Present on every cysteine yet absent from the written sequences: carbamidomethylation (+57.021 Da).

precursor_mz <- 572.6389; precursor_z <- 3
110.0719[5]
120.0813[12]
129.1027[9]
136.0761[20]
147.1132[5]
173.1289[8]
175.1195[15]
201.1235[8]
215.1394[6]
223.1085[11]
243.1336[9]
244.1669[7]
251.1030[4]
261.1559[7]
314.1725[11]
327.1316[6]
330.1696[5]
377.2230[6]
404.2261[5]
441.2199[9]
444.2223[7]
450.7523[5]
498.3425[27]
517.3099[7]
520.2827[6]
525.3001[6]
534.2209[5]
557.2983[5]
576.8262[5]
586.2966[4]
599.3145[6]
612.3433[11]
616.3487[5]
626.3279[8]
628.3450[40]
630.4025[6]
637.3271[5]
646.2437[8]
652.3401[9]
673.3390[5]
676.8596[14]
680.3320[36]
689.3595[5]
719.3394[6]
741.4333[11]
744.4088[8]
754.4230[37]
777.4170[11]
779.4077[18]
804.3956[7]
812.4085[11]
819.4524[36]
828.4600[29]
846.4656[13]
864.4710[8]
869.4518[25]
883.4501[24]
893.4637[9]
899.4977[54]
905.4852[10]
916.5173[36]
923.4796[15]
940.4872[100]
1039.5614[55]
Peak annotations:
147.1132	y(1)
261.1559	y(2)
626.3279	y(5)
754.4230	y(6)
869.4518	y(7)
940.4872	y(8)
1039.5614	y(9)
520.2827	y(9)^2
576.8262	y(10)^2
612.3433	y(11)^2
676.8596	y(12)^2
251.1030	b(2)
129.1027	y(1)-H2O
223.1085	a(2)
314.1725	internal IEA
330.1696	internal SIE
110.0719	H immonium
136.0761	Y immonium
Top hit: YSIEALVADKEHVNK (99%)
Modifications: none
Molecular formula: C76H122N20O25
Precursor error: +3.4 ppm
Share of listed intensity explained: 37%
From protein: MIF4G domain-containing protein (BN1205_016290, B9Q5H6)
Taxon: Toxoplasma gondii
Measured neutral mass: 1714.895 Da

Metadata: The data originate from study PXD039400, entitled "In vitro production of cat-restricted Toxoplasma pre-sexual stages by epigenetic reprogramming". Species in the dataset: Homo sapiens and Toxoplasma gondii RH. Sample conditions: strain: RH AP2XII-1 mAID / AP2XI-2 mAID; material: infected human foreskin fibroblast cells; genotype: AP2XII-1 and AP2XI-2 conditional double knockdown (auxin-inducible degron); treatment: indole-3-acetic acid (AP2 depletion); time: 48 h; medium: DMEM with 10% fetal bovine serum. The sample was digested using trypsin. MS used: Q Exactive HF.